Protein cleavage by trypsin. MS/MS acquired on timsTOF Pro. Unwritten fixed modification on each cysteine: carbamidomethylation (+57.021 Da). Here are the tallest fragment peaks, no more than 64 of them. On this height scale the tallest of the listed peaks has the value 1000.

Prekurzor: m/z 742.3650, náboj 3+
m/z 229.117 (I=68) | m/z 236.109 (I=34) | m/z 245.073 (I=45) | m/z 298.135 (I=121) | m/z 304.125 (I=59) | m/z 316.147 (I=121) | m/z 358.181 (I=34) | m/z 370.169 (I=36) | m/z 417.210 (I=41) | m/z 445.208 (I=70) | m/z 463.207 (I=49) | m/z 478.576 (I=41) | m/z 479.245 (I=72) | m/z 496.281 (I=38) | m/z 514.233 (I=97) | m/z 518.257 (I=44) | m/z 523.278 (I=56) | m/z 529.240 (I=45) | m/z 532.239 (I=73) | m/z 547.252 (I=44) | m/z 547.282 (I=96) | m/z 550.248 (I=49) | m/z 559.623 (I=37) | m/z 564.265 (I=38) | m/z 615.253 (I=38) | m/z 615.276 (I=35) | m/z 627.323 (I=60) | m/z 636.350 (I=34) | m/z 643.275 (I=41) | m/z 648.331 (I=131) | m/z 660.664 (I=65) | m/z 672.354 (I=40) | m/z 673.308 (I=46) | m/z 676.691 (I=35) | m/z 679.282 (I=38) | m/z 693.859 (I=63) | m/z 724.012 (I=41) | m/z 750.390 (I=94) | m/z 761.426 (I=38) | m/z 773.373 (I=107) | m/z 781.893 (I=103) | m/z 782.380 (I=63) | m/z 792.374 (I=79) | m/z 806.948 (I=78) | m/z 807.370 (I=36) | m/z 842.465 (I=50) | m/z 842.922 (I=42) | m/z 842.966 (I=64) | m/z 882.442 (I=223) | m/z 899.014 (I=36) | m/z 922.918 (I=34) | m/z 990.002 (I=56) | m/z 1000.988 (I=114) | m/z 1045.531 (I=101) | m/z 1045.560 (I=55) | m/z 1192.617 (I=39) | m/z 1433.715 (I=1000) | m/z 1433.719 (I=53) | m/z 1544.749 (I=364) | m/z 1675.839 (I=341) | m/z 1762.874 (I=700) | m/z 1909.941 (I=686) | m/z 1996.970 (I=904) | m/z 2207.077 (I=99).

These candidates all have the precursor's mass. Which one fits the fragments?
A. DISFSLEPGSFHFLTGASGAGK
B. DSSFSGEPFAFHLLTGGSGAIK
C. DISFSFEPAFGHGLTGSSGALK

DISFSLEPGSFHFLTGASGAGK, labeled A. Count the b and y ions that match: 16 for A, 1 for B and 7 for C.

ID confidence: 0.99
Peak assignments: 229.117 is b2; 298.135 is b3-H2O; 316.147 is b3; 445.208 is b4-H2O; 523.278 is y11^2+; 532.239 is b5-H2O; 547.282 is y7; 550.248 is b5; 648.331 is y8; 673.308 is int PGSFHF; 761.426 is y9; 773.373 is y16-NH3^2+; 781.893 is y16^2+; 792.374 is b7; 1045.531 is y11; 1192.617 is y12; 1433.719 is y15; 1544.749 is y16-H2O; 1675.839 is y17; 1762.874 is y18; 1909.941 is y19; 1996.970 is y20